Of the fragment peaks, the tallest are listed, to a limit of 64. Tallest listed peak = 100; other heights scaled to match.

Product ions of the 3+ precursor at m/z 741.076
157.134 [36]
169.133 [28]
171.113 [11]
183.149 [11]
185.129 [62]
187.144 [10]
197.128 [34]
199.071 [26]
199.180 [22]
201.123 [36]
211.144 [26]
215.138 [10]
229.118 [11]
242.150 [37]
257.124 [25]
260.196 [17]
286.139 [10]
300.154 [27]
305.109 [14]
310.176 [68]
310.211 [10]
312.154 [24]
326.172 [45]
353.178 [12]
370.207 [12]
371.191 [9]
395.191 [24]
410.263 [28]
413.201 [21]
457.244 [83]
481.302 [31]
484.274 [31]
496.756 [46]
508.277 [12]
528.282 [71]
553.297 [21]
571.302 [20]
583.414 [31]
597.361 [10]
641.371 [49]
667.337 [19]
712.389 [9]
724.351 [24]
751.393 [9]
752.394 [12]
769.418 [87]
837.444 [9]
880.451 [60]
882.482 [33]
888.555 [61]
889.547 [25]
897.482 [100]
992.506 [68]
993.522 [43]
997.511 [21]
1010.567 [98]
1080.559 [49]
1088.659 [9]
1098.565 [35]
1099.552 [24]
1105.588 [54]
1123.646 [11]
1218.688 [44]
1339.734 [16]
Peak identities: 310.18 is y2 +YK; 457.24 is y3 +F; 528.28 is y4 +A; 641.37 is y5 +L; 897.48 is y7 +QQ; 1010.57 is y8 +L; 1123.65 is y9 +L; 1339.73 is y11 +DT; 185.13 is b2 +LA; 484.27 is b5 +LGE; 597.36 is b6 +I; 712.39 is b7 +D; 769.42 is b8 +G; 882.48 is b9 +I; 997.51 is b10 +D; 1098.57 is b11 +T; 752.39 is y6-NH3; 880.45 is y7-NH3; 751.39 is b8-H2O; 1080.56 is b11-H2O; 157.13 is a2; 171.11 is int. LG; 187.14 is int. TL-CO; 197.13 is int. TL-H2O; 201.12 is int. ID-CO; 215.14 is int. TL; 229.12 is int. ID; 242.15 is int. LQ; 257.12 is int. QQ; 286.14 is int. IDG; 300.15 is int. LGE; 370.21 is int. LQQ; 371.19 is int. ALGE
First choice: LALGEIDGIDTLLQQLAFYK
Confidence: 99%
Elemental formula: C103H165N23O31
Monoisotopic mass: 2220.2042 Da
Matched intensity: 58%
Protein match: Beta-catenin-like protein 1 (PSYICH_LOCUS6040, A0A9P0G7Q0)
Location: 283-302
Observed mass: 2220.206 Da
Order not shown by the fragments: L1-A2, L3-E5, Y19-K20
Likely co-fragmented peptide: LLTHSDPLDLLPVESIESIFGTPLILK [z=4] - 260.20 is y2; 583.41 is y5; 667.34 is b6; 888.56 is y8; 992.51 is b9; 1105.59 is b10

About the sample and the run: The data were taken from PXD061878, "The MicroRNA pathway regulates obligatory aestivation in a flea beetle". Organism: Psylliodes chrysocephalus. Conditions of this sample: material: whole body, adult females (pool of 4). Protease for the digest: trypsin. Run on Q Exactive, fragmented with HCD.